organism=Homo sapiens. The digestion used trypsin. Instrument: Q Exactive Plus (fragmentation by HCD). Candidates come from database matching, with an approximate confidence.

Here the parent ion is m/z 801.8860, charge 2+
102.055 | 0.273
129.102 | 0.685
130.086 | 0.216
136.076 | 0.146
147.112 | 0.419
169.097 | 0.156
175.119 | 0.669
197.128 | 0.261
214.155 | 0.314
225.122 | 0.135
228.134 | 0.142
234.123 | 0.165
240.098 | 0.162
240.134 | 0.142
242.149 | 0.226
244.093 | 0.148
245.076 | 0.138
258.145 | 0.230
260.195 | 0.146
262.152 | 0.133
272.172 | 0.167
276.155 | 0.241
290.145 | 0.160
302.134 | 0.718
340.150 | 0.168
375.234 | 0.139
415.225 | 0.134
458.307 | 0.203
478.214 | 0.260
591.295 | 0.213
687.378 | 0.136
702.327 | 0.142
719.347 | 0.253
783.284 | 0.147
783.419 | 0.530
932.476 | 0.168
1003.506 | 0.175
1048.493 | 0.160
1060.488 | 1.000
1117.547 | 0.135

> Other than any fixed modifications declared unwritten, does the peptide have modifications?
None.

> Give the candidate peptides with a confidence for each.
QLDENANVQLSDEK (0.99)

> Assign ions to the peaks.
- Imm-E, 102.055
- y1-H2O, 129.102
- y1-NH3, 130.086
- y1, 147.112
- a2, 214.155
- b2-NH3, 225.122
- b2, 242.149
- y2-H2O, 258.145
- y2, 276.155
- b3-NH3, 340.150
- y4, 478.214
- y5, 591.295
- y6-NH3, 702.327
- y8, 932.476
- y9, 1003.506
- y10, 1117.547

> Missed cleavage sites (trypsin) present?
No site was missed.

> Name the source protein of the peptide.
Cytochrome P450 1A1 (CYP1A1, P04798), residues 293 to 306.

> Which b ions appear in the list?
b2.

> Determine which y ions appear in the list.
y1, y2, y4, y5, y8, y9 and y10.